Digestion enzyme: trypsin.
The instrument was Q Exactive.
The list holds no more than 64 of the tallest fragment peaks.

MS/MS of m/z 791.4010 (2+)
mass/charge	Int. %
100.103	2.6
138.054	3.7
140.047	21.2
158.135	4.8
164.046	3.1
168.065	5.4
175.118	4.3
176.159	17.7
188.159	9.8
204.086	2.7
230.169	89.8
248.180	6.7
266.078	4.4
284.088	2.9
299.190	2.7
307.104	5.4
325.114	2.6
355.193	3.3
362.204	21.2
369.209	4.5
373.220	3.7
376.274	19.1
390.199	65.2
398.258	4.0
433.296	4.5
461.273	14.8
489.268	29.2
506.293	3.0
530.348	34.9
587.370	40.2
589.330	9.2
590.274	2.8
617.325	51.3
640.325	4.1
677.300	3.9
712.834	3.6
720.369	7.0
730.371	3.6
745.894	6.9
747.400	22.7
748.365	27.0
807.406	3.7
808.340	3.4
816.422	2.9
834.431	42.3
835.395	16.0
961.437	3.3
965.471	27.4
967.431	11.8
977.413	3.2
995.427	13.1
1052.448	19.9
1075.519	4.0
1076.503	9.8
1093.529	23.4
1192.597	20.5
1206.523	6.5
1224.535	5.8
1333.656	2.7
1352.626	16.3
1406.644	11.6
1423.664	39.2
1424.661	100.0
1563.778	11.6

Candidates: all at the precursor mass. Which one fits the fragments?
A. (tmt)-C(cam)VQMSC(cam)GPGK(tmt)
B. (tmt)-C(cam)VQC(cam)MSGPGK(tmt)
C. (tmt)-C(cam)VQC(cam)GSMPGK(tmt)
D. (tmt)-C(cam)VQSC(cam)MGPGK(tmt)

The answer is (tmt)-C(cam)VQMSC(cam)GPGK(tmt), option A. Series b and y, matched ions: 17 for A, 13 for B, 11 for C and 13 for D.

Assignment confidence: 99%
Fragment ions: y1 376.27, y2 433.30, y3 530.35, y4 587.37, y5 747.40, y6 834.43, y7 965.47, y8 1093.53, y9 1192.60, b1 390.20, b2 489.27, b3 617.33, b4 748.37, b5 835.40, b6 995.43, b7 1052.45, b9 1206.52, y6-H2O 816.42, y8-H2O 1075.52, y8-NH3 1076.50, b6-H2O 977.41, a1 362.20, a2 461.27, a3 589.33, a4 720.37, a5 807.41, a6 967.43, whole tag 230.17